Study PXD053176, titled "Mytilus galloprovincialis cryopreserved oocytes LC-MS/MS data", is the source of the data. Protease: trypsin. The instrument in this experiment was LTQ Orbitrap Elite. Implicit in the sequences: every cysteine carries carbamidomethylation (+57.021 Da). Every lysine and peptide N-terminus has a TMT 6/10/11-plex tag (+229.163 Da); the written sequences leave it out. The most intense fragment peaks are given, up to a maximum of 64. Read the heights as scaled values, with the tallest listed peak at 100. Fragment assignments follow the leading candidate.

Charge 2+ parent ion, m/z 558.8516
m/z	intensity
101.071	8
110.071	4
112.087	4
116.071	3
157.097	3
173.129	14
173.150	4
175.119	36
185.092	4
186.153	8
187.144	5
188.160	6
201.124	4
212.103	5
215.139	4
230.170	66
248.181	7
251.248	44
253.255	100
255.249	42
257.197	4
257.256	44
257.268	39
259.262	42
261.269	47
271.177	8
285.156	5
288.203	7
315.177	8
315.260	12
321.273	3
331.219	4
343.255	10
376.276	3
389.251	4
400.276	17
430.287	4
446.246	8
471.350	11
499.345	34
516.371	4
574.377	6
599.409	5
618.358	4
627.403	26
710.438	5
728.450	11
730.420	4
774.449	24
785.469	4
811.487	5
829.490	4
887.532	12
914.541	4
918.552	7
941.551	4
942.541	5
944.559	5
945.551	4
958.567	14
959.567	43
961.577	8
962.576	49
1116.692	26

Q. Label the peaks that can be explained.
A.
175.119	y1
288.203	y2
389.251	y3
618.358	y5
774.449	y7
343.255	b1
400.276	b2
499.345	b3
627.403	b4
728.450	b5
271.177	y2-NH3
710.438	b5-H2O
811.487	b6-H2O
315.260	a1
471.350	a3
599.409	a4
1116.692	precursor
285.156	internal GVQ
101.071	imm(Q)
112.087	imm(R-NH3)
230.170	whole tag

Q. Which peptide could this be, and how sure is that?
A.
  IGVQTTLR [near certain, 99%]